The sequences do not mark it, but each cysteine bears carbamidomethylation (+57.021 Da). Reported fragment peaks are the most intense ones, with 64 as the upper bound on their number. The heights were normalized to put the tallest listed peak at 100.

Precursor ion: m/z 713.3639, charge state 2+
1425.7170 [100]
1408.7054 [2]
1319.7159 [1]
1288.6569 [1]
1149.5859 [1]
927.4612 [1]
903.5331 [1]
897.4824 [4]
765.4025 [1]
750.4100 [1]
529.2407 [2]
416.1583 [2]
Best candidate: HDYIFK[+86.0368]DVFR
Chance of being right: 40%
Measured neutral mass: 1424.713 Da
Interpreted peaks: 416.1583 b(3); 529.2407 b(4); 750.4100 y(5); 897.4824 y(6); 1288.6569 y(9); 1425.7170 p

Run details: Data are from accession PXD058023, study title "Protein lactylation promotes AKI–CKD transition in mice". Taxon: Mus musculus. Sample details: material: kidney. The digest was prepared with trypsin. Source instrument: timsTOF Pro. Processing: isotope clusters collapsed and converted to charge 1; other peaks left as measured.